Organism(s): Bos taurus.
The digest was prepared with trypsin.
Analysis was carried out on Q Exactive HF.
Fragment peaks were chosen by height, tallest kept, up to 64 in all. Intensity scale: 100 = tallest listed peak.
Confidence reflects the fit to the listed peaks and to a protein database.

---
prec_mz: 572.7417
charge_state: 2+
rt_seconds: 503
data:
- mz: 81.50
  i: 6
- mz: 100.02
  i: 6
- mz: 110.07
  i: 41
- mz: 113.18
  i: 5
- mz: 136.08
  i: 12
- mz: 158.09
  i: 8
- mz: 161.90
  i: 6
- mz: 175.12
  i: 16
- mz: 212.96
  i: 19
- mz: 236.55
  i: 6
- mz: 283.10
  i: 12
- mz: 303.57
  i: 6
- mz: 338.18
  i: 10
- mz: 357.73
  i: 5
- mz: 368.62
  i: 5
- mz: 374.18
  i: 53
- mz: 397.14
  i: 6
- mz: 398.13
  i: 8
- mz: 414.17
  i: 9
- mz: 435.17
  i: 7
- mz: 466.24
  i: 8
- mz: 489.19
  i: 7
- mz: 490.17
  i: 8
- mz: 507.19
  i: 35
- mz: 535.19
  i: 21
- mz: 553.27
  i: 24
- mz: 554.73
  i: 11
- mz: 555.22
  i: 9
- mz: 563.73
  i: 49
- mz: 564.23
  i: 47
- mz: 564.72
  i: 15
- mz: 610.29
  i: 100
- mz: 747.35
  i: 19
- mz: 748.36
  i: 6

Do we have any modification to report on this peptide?
Yes. To be listed: cyclisation to pyroglutamate on the N-terminus.

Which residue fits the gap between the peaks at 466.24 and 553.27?
The step is 87.03; serine (S) has residue mass 87.03 and matches it.

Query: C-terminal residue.
Arginine (R).

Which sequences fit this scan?
(pyro)-QGNDHGSQYR
Conf.: 99%
Next best: -

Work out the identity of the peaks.
175.12 y1+ +R, 338.18 y2+ +Y, 466.24 y3+ +Q, 553.27 y4+ +S, 610.29 y5+ +G, 747.35 y6+ +H, 374.18 y6++, 283.10 b3+ +(pyro)-QGN, 398.13 b4+ +D, 535.19 b5+ +H, 158.09 y1-NH3+, 507.19 a5+, 563.73 precursor-H2O++, 564.23 precursor-NH3++, 397.14 int(DHGS), 110.07 imm(H), 136.08 imm(Y)

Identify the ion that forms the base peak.
At m/z 610.29 the ion is y5+, which denotes the last 5 residues (GSQYR), charge 1+.